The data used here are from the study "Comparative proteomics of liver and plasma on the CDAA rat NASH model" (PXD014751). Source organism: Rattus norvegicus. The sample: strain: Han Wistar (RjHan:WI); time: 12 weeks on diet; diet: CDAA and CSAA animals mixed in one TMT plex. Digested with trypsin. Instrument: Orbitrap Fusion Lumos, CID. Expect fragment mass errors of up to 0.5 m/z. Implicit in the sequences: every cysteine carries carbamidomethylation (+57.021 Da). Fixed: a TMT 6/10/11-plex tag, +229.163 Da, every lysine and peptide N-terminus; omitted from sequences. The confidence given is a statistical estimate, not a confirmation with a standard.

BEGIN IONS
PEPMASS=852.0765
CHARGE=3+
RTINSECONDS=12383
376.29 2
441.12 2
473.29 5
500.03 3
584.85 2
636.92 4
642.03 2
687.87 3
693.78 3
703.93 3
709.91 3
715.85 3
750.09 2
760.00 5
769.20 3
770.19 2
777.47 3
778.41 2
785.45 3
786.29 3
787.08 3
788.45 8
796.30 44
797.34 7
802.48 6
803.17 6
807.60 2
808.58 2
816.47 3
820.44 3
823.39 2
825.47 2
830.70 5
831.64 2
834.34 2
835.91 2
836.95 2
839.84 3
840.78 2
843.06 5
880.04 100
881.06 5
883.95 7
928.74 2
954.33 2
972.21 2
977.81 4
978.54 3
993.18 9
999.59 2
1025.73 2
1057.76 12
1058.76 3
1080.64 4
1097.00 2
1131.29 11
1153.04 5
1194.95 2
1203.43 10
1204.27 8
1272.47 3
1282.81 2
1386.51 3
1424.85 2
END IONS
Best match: LQMSVPGILNPHEIPEEM[Oxidation]CD, almost certain
Chemical formula: C106[13C]4H177N26[15N]O36S3
Calculated monoisotopic mass: 2553.2116 Da
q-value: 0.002
Order taken from the database: L1-V5, P6-L9, P11-I14, C19-D20
Matched peaks:
mz,ion
880.04,b14++
796.30,y6+
1057.76,b17++
1131.29,b18++
993.18,b16++
788.45,b5+
883.95,y15++
797.34,y6+ isotope
636.92,y10++
693.78,y11++
1386.51,y11+
1272.47,y10+
928.74,b15++
642.03,b10++
441.12,y3+
1282.81,b10+